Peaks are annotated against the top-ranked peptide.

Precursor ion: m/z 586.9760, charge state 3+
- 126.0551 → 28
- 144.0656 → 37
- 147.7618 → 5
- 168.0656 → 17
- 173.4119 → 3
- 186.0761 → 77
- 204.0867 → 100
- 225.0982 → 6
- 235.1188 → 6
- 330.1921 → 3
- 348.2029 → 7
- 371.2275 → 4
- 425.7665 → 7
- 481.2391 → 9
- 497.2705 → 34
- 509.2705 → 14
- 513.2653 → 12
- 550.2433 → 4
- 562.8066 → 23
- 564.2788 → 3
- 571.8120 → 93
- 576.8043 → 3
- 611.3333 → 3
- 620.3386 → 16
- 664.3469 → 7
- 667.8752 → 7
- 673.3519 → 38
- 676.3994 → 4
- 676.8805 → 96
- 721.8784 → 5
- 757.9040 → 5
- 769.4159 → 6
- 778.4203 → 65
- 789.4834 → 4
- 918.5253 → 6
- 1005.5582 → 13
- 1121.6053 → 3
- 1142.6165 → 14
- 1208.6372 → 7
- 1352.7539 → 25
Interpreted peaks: none
Rank 1: unknown

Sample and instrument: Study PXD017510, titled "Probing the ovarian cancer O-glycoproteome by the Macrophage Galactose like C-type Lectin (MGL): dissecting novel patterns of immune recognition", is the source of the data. The origin of the sample is Homo sapiens. Protease used: trypsin. Instrument: Orbitrap Fusion; fragmentation: HCD.